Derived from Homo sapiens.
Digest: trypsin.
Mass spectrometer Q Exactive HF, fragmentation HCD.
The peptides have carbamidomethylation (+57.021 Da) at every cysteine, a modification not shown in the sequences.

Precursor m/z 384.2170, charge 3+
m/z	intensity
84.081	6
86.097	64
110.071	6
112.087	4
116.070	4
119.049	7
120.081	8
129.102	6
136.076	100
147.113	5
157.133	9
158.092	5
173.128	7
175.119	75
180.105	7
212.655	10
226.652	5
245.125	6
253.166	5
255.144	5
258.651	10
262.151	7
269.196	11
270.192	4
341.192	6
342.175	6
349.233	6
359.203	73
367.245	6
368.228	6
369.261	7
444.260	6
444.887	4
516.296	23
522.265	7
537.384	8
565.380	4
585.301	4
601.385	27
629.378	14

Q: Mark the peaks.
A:
mz,ion
175.12,y1 +R
262.15,y2 +S
359.20,y3 +P
180.11,y3^2
522.27,y4 +Y
270.19,b2 +IR
369.26,b3 +V
516.30,b4 +M[Oxidation]
258.65,b4^2
629.38,b5 +L
158.09,y1-17
245.13,y2-17
341.19,y3-18
342.18,y3-17
253.17,b2-17
565.38,b5-64
601.39,a5
86.10,imm(L/I)
112.09,imm(R-17)
136.08,imm(Y)

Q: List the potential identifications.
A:
* IRVM[Oxidation]LYPSR (confidence 0.99)

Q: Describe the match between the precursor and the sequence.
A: Error in ppm: -3.2 (calculated m/z 384.2182).

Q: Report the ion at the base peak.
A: The signal at m/z 136.076 is annotated imm(Y): the immonium ion of tyrosine.

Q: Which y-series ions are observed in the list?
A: y1, y2, y3 and y4.